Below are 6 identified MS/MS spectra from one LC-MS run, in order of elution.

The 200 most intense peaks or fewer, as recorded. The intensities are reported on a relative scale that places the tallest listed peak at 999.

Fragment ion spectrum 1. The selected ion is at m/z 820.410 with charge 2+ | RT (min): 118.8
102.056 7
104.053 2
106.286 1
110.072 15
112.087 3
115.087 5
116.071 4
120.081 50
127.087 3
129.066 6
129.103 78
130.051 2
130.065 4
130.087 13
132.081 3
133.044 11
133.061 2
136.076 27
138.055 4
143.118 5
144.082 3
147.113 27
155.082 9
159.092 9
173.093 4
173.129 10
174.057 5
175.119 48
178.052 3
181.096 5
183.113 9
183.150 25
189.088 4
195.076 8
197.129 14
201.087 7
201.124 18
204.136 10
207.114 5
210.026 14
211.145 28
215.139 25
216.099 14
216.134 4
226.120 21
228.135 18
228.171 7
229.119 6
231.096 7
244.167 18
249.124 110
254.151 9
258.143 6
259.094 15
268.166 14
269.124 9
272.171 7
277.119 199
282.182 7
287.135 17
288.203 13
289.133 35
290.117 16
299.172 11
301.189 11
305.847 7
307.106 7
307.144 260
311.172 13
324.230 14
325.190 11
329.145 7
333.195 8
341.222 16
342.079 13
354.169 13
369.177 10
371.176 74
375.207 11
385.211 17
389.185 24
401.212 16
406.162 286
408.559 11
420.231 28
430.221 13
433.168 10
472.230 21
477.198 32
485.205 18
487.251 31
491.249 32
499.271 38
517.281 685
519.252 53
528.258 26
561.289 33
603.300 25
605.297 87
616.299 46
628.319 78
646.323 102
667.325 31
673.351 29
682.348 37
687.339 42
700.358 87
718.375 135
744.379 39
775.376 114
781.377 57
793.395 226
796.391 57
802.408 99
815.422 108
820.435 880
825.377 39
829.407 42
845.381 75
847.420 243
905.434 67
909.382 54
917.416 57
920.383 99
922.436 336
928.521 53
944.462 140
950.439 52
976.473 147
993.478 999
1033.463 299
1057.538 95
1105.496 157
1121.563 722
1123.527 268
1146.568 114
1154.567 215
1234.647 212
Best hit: FEELKAEFEPLC[+57.0215]K
Confidence: very strong
Formula: C75H114N16O23S; Matched intensity: 61%; Cleavages seen: 11 of 12; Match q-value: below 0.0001; Protein match: Heat shock protein 90 (BN1205_082150, A0A0F7V6Y1); Taxon: Toxoplasma gondii; Neutral mass: 1638.805 Da
What each peak is:
- 102.056: imm(E)
- 120.081: imm(F)
- 129.103: y1-H2O
- 130.087: y1-NH3
- 133.044: imm(C(cam))
- 147.113: y1
- 173.093: int(AE-CO)
- 183.150: int(PL-CO)
- 201.087: int(AE)
- 211.145: int(PL)
- 231.096: int(EE-CO)
- 249.124: a2
- 259.094: int(EE)
- 277.119: b2
- 289.133: y2-H2O
- 290.117: y2-NH3
- 307.144: y2
- 371.176: int(PLC[+57.0215])
- 406.162: b3
- 420.231: y3
- 477.198: int(AEFE)
- 491.249: a4
- 499.271: y4-H2O
- 517.281: y4
- 519.252: b4
- 561.289: y9(2+)
- 628.319: y5-H2O
- 646.323: y5
- 673.351: y11-H2O(2+)
- 682.348: y11(2+)
- 700.358: b6-H2O
- 718.375: b6
- 775.376: y6-H2O
- 793.395: y6
- 829.407: b7-H2O
- 847.420: b7
- 922.436: y7
- 976.473: b8-H2O
- 993.478: y8
- 1121.563: y9
- 1123.527: b9
- 1234.647: y10

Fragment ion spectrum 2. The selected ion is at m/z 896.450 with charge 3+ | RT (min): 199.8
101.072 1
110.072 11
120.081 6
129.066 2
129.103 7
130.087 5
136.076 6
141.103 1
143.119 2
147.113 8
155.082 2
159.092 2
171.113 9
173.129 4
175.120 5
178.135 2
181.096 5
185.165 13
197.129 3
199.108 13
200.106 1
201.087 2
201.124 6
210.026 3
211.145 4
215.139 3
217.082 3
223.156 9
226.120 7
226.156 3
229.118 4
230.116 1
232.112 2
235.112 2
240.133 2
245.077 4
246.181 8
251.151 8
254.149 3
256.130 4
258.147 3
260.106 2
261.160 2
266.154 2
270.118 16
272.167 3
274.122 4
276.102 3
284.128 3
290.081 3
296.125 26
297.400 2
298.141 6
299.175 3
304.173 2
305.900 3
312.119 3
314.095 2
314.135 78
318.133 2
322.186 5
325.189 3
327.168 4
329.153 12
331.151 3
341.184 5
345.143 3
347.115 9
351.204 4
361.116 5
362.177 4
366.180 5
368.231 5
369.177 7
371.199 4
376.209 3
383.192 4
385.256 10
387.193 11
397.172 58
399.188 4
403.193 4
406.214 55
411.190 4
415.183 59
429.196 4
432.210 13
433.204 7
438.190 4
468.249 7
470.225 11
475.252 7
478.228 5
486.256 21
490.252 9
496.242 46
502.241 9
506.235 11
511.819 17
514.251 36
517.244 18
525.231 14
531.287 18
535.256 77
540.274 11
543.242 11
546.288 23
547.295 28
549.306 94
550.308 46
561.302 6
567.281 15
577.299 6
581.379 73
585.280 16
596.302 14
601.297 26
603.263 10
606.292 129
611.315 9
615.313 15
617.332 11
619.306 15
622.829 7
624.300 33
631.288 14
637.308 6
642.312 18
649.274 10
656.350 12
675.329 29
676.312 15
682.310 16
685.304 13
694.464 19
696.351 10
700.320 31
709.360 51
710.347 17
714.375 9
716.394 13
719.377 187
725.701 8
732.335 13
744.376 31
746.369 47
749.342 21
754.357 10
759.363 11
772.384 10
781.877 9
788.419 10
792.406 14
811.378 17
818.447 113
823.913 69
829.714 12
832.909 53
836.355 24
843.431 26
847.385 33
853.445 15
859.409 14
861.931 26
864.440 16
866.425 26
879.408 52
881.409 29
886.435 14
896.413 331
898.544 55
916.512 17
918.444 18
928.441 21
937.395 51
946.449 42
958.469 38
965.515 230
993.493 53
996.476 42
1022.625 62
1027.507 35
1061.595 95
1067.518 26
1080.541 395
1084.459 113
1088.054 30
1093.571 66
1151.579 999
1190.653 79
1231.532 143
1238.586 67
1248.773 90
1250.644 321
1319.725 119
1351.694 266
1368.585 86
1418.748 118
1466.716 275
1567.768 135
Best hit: IVTTGYHALHLIHFFTC[+57.0215]GEDEVK
Confidence: strong
Formula: C123H183N31O35S; Matched intensity: 12%; Cleavages seen: 13 of 22; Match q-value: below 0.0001; Protein match: Obg-like ATPase 1 (BN1205_031520, B9PZI4); Taxon: Toxoplasma gondii; Neutral mass: 2686.328 Da
What each peak is:
- 110.072: imm(H)
- 120.081: imm(F)
- 129.103: y1-H2O
- 130.087: y1-NH3
- 136.076: imm(Y)
- 147.113: y1
- 185.165: a2
- 246.181: y2
- 490.252: y4
- 547.295: b10(2+)
- 617.332: b6-H2O
- 676.312: y6
- 732.335: y12-H2O(2+)
- 772.384: b7
- 836.355: y7
- 843.431: b8
- 866.425: y14(2+)
- 937.395: y8
- 958.469: y16(2+)
- 1084.459: y9
- 1093.571: b10
- 1231.532: y10
- 1319.725: b12
- 1368.585: y11
Apparently also in the isolation window: GAPTDTVADFVLAEC[+57.0215]VK (2+), giving b2 129.066, b3 226.120, b4 327.168, y3 406.214, y4 535.256, b6 543.242, y5 606.292, b7 642.312, y6 719.377, y7 818.447, y8 965.515, y9 1080.541, y10 1151.579, y11 1250.644, y12 1351.694, y13 1466.716, y14 1567.768

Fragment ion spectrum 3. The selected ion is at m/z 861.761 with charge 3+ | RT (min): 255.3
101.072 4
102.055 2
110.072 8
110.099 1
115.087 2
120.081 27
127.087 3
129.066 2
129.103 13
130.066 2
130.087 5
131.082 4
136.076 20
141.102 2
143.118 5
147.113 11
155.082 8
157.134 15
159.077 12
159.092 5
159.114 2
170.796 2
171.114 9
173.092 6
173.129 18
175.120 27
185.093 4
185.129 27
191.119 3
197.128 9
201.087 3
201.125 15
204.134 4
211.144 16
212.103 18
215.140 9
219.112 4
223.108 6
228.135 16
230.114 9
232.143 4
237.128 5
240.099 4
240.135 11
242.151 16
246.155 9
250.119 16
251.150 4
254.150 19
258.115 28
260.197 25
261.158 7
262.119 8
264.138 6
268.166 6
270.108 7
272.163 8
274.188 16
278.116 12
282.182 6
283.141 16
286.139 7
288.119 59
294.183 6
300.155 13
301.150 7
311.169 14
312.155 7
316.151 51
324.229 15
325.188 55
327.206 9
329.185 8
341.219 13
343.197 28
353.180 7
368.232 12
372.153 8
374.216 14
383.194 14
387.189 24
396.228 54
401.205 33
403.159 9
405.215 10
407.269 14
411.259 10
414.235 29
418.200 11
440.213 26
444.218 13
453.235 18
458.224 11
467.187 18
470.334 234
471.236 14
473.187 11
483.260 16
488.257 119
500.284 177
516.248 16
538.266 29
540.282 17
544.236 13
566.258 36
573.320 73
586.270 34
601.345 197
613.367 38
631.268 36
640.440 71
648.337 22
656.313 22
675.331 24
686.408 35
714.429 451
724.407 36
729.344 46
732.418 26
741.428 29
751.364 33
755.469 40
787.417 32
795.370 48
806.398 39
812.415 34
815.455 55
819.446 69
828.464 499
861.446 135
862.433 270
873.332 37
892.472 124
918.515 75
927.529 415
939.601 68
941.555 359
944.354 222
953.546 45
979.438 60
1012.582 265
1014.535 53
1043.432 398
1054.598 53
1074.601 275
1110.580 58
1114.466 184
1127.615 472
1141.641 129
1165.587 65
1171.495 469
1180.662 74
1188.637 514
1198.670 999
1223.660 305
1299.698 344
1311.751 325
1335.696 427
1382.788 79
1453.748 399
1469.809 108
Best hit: VDDHVM[+15.9949]C[+57.0215]AVAGLTADANILINQAR
Confidence: very strong
Formula: C107H179N33O37S2; Matched intensity: 45%; Cleavages seen: 18 of 23; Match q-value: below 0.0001; Protein match: Proteasome subunit alpha type (BN1205_092100, B9PNI2); Taxon: Toxoplasma gondii; Neutral mass: 2582.261 Da
What each peak is:
- 101.072: imm(Q)
- 110.072: imm(H)
- 129.066: int(AG)
- 143.118: int(AV-CO)
- 155.082: int(TA-H2O)
- 171.114: int(AV)
- 173.092: int(TA)
- 175.120: y1
- 197.128: int(LT-H2O)
- 215.140: int(LT)
- 228.135: int(NI)
- 242.151: int(AVA)
- 246.155: y2
- 254.150: int(GLT-H2O)
- 270.108: int(TAD-H2O)
- 272.163: int(GLT)
- 288.119: int(TAD)
- 341.219: int(NIL)
- 343.197: int(AGLT)
- 372.153: int(ADAN)
- 374.216: y3
- 401.205: int(LTAD)
- 467.187: b4
- 471.236: y4-NH3
- 488.257: y4
- 538.266: a5
- 566.258: b5
- 601.345: y5
- 714.429: y6
- 873.332: b7
- 941.555: y8
- 944.354: b8
- 979.438: b9-CH4SO
- 1012.582: y9
- 1043.432: b9
- 1110.580: y10-NH3
- 1114.466: b10
- 1127.615: y10
- 1171.495: b11
- 1180.662: y11-H2O
- 1198.670: y11
- 1299.698: y12
- 1469.809: y14

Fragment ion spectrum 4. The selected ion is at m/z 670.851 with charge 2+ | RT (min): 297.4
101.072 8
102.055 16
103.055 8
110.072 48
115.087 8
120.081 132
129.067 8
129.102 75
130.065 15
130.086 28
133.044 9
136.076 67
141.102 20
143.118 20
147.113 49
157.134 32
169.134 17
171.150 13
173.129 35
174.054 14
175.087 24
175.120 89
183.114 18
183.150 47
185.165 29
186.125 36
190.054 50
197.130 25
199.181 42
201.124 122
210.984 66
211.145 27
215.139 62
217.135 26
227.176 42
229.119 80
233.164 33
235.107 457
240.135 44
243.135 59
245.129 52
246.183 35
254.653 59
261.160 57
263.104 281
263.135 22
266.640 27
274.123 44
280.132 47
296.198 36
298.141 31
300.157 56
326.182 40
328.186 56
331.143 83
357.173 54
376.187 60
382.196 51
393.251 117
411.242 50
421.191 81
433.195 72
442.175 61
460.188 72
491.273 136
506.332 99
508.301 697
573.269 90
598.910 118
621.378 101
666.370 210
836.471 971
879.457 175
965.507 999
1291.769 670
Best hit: DFLEGLC[+57.0215]LFVK
Confidence: very strong
Formula: C63H97N13O17S; Matched intensity: 52%; Cleavages seen: 8 of 10; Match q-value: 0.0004; Protein match: Immune mapped protein 2 N-terminal domain-containing protein (BN1205_057070, B9PWR9); Taxon: Toxoplasma gondii; Neutral mass: 1339.687 Da
What each peak is:
- 102.055: imm(E)
- 120.081: imm(F)
- 129.102: y1-H2O
- 130.086: y1-NH3
- 133.044: imm(C(cam))
- 147.113: y1
- 215.139: int(LE-CO)
- 233.164: int(FL-CO)
- 235.107: a2
- 243.135: int(LE)
- 246.183: y2
- 261.160: int(FL)
- 263.104: b2
- 274.123: int(LC[+57.0215])
- 300.157: int(LEG)
- 331.143: int(GLC[+57.0215])
- 376.187: b3
- 393.251: y3
- 421.191: int(C[+57.0215]LF)
- 460.188: int(EGLC[+57.0215])
- 506.332: y4
- 666.370: y5
- 836.471: y7
- 965.507: y8

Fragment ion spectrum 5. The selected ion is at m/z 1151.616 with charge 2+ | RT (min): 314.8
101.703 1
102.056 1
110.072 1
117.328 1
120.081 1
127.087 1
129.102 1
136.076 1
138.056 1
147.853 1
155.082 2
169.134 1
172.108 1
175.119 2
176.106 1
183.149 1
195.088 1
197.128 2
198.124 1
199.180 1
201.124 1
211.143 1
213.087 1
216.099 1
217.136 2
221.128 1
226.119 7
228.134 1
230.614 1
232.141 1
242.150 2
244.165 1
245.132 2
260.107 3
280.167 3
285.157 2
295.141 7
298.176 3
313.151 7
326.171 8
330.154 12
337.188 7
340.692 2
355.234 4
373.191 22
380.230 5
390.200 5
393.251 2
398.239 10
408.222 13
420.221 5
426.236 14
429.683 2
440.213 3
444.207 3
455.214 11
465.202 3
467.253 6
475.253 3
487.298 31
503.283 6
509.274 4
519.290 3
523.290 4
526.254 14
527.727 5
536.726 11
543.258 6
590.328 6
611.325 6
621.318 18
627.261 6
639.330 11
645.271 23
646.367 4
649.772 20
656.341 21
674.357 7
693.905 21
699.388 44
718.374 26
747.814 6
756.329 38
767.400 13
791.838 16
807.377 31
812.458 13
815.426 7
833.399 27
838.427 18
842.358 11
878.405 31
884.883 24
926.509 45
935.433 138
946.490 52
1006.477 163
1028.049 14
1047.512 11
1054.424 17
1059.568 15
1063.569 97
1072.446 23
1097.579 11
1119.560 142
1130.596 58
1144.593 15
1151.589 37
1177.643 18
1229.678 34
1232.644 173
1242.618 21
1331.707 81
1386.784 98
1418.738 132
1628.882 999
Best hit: FTPGASLPLSVLLAGAGC[+57.0215]AVGSTR
Confidence: strong
Formula: C101H168N28O31S; Matched intensity: 64%; Cleavages seen: 13 of 23; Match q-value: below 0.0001; Neutral mass: 2301.217 Da
What each peak is:
- 120.081: imm(F)
- 127.087: int(PG-CO)
- 155.082: int(PG)
- 175.119: y1
- 183.149: int(LP-CO)
- 201.124: int(SL)
- 211.143: int(LP)
- 216.099: int(GAS)
- 221.128: a2
- 226.119: int(PGA)
- 228.134: int(AVG)
- 242.150: int(LAG)
- 280.167: int(SLP-H2O)
- 298.176: int(SLP)
- 313.151: int(PGAS)
- 355.234: int(LLAG)
- 420.221: y4
- 426.236: int(PGASL)
- 519.290: y5
- 523.290: int(PGASLP)
- 543.258: b6-H2O
- 590.328: y6
- 656.341: b7-H2O
- 674.357: b7
- 807.377: y8
- 878.405: y9
- 935.433: y10
- 1006.477: y11
- 1119.560: y12
- 1232.644: y13
- 1331.707: y14
- 1418.738: y15
- 1628.882: y17

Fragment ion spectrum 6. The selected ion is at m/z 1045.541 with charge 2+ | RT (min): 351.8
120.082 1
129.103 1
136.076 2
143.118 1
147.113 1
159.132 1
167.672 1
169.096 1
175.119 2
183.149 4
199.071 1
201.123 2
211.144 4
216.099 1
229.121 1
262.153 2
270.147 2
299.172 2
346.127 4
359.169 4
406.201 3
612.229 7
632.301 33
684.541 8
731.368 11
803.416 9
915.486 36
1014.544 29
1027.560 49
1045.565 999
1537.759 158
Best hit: TDEISQLFAAVLAVPEGSSR
Confidence: strong
Formula: C91H148N24O32; Matched intensity: 9%; Cleavages seen: 8 of 19; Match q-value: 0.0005; Protein match: Uncharacterized protein (TGRH88_054300, A0A7J6JXP0); Taxon: Toxoplasma gondii; Neutral mass: 2089.067 Da
What each peak is:
- 120.082: imm(F)
- 175.119: y1
- 199.071: b2-H2O
- 262.153: y2
- 346.127: b3
- 406.201: y4
- 632.301: y6
- 731.368: y7
- 915.486: y9
- 1014.544: y10

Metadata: Organisms in this study: Homo sapiens and Toxoplasma gondii RH. Sample details: strain: RH AP2XII-1 mAID / AP2XI-2 mAID; material: infected human foreskin fibroblast cells; genotype: AP2XII-1 and AP2XI-2 conditional double knockdown (auxin-inducible degron); treatment: indole-3-acetic acid (AP2 depletion); time: 48 h; medium: DMEM with 10% fetal bovine serum. The protein sample was treated with trypsin for digestion. Instrument for these spectra: Q Exactive HF.